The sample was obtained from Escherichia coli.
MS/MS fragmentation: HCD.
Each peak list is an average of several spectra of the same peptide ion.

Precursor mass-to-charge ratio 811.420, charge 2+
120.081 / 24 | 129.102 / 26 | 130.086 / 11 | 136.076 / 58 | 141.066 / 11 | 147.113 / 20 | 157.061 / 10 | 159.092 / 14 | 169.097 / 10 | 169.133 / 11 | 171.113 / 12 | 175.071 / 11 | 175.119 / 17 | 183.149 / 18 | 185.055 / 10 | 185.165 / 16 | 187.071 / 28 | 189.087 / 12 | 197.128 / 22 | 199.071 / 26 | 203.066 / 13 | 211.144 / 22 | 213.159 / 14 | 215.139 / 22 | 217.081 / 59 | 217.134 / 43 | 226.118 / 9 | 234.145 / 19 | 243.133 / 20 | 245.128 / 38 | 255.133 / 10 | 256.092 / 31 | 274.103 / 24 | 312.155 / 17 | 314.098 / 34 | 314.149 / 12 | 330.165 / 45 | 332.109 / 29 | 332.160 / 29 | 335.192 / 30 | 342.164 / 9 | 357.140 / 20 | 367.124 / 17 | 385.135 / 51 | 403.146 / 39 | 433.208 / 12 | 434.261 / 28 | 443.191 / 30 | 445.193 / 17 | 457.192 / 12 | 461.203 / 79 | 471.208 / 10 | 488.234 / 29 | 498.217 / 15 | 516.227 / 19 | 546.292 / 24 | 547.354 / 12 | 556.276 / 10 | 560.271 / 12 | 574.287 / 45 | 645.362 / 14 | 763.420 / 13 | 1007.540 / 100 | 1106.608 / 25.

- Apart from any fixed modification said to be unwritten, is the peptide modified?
  Yes. To be listed: deamidation on N2.

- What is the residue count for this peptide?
  It has 15 residues.

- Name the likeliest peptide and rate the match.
  AN(deam)SEIVPFSEIVTSK
Estimated confidence: confident

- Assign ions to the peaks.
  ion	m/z
imm F	120.081
y1-H2O+	129.102
y1-NH3+	130.086
y1+	147.113
b2+	187.071
y2+	234.145
b3-H2O+	256.092
b3+	274.103
internal SEI-H2O	312.155
internal N(deam)SE-H2O	314.098
internal PFS-H2O	314.149
internal SEI	330.165
internal N(deam)SE	332.109
internal PFS	332.160
y3+	335.192
b4-H2O+	385.135
b4+	403.146
y4+	434.261
internal N(deam)SEI	445.193
internal PFSE	461.203
a5+	488.234
b5-H2O+	498.217
b5+	516.227
internal PFSEI	574.287
y7+	763.420
y9+	1007.540
y10+	1106.608

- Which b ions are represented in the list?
  b2, b3, b4 and b5.

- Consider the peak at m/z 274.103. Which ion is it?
  m/z 274.103 is assigned as b3+, that is, the first 3 residues (ANS), charge 1+.